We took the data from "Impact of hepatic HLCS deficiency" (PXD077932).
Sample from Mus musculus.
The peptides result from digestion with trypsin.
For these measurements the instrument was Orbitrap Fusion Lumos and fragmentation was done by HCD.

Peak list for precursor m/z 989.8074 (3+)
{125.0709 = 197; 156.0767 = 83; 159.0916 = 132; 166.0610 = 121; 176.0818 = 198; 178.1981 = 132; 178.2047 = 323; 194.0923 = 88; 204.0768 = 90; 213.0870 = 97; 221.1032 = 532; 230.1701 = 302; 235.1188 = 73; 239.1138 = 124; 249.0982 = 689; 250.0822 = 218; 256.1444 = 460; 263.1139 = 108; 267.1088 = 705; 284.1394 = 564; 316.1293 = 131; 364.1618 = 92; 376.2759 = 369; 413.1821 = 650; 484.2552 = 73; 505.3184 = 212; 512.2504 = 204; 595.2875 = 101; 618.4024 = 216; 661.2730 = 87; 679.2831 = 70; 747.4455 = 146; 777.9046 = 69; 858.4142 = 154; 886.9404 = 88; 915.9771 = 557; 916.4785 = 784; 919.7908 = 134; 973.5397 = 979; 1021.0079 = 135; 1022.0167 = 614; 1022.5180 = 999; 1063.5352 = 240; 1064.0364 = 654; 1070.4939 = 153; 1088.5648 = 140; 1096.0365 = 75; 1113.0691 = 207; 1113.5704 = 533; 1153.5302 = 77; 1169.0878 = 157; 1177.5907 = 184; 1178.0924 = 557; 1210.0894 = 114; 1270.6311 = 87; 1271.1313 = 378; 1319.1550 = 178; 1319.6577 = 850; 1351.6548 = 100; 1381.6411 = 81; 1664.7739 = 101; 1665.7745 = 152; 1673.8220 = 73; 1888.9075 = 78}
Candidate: EHPWEVM(+15.99)PDLYFYRDPEEIEK(+229.16)
Estimated confidence: confident
Modifications: oxidation on M7 and a TMT 6/10/11-plex tag on K21; Calculated mass: 2966.4000 Da; Share of listed intensity explained: 47%; Cleavages seen: 12 of 20; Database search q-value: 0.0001; Organism: Mus musculus; Order taken from the database: E1-H2, W4-E5, V6-M7, P8-D9, L10-Y11, F12-R14, P16-E17
Peaks accounted for: imm(W) at 159.09 | tag ion at 230.17 | a2 at 239.11 | b2-18 at 249.10 | b2 at 267.11 | b3 at 364.16 | y1 at 376.28 | int PWE at 413.18 | y2 at 505.32 | int PWEV at 512.25 | y3 at 618.40 | b5-18 at 661.27 | b5 at 679.28 | y4 at 747.45 | y10^2 at 777.90 | y12^2 at 915.98 | y12^2 13C at 916.48 | y6 at 973.54 | y14^2 at 1022.02 | y14^2 13C at 1022.52 | y7 at 1088.56